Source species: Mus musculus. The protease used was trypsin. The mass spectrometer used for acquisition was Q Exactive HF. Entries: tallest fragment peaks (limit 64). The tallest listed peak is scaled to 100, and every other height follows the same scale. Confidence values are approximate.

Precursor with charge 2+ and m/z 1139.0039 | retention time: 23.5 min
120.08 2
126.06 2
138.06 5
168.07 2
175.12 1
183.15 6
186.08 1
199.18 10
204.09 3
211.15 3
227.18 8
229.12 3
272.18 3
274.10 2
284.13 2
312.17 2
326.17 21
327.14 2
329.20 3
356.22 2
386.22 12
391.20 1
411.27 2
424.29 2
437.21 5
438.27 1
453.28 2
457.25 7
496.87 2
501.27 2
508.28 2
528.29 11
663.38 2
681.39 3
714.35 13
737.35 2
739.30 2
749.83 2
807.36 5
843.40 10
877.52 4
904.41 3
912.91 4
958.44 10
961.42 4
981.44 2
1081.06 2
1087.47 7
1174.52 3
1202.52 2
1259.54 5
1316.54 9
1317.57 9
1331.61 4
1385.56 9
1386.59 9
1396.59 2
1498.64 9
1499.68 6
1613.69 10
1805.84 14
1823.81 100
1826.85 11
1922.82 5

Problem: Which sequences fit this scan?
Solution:
- LLEPLDLS[+79.9663]GGDEDEGEAAGGPR | 99%

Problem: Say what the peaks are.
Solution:
* 175.12 = y1
* 272.18 = y2
* 329.20 = y3
* 386.22 = y4
* 457.25 = y5
* 528.29 = y6
* 714.35 = y8
* 843.40 = y9
* 958.44 = y10
* 1087.47 = y11
* 1202.52 = y12
* 1259.54 = y13
* 1316.54 = y14
* 227.18 = b2
* 356.22 = b3
* 453.28 = b4
* 681.39 = b6
* 312.17 = y3-NH3
* 1385.56 = y15-H3PO4
* 1498.64 = y16-H3PO4
* 749.83 = y16-H3PO4++
* 1613.69 = y17-H3PO4
* 807.36 = y17-H3PO4++
* 1823.81 = y19-H3PO4
* 663.38 = b6-H2O
* 199.18 = a2
* 326.17 = internal PLD

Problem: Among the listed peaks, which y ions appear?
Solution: y1, y2, y3, y4, y5, y6, y8, y9, y10, y11, y12, y13 and y14.

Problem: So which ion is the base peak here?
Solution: m/z 1823.81, ion y19-H3PO4, the last 19 residues (PLDLSGGDEDEGEAAGGPR), charge 1+ after loss of phosphoric acid.

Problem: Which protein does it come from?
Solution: Superkiller complex protein 2 (Skic2, Q6NZR5), residues 214 to 235 (other genes whose proteins hold it: 1).